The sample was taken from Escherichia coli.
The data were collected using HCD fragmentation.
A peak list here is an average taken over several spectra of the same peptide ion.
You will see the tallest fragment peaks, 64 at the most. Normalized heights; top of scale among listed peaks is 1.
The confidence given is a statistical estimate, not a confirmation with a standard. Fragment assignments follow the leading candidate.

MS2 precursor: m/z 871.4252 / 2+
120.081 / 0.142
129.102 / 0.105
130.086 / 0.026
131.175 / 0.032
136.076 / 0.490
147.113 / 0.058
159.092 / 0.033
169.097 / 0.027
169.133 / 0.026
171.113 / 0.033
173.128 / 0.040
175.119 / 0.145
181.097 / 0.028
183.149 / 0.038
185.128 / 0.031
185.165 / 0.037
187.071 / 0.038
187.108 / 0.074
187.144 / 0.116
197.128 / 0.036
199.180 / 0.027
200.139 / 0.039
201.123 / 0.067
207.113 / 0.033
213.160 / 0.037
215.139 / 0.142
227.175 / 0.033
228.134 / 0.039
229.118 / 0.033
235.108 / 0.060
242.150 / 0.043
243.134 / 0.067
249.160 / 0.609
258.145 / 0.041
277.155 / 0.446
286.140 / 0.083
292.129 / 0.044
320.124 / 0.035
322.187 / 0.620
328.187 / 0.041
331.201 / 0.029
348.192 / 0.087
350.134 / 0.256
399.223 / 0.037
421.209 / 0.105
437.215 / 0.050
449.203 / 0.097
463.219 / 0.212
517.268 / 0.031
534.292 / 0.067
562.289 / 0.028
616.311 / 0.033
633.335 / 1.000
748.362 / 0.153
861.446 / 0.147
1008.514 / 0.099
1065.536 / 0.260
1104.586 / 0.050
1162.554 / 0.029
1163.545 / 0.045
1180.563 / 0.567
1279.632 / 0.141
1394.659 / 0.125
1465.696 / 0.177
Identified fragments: 175.12 -> y1, 322.19 -> y2, 437.22 -> y3, 633.34 -> y5, 748.36 -> y6, 861.45 -> y7, 1008.51 -> y8, 1065.54 -> y9, 1180.56 -> y10, 1279.63 -> y11, 1394.66 -> y12, 1465.70 -> y13, 277.16 -> b2, 348.19 -> b3, 463.22 -> b4, 562.29 -> b5, 616.31 -> y5-NH3, 1162.55 -> y10-H2O, 1163.55 -> y10-NH3, 249.16 -> a2, 534.29 -> a5, 169.13 -> int PV-CO, 187.07 -> int AD, 197.13 -> int PV, 201.12 -> int LD-CO, 207.11 -> int YA-CO, 229.12 -> int LD, 235.11 -> int YA, 286.14 -> int ADV, 320.12 -> int N[Deamidated]GF, 350.13 -> int YAD, 449.20 -> int YADV, 120.08 -> imm F, 136.08 -> imm Y
Possible sequences:
1. IYADVN[Deamidated]GFLDPVDFR (99%)
Molecular formula: C81H116N18O25 | Calculated mass: 1740.8359 Da | From protein: Uncharacterized lipoprotein YeaY (yeaY, P0AA91) | Protein's organism: Escherichia coli | Residues whose order the peaks leave open: I1-Y2, P11-V12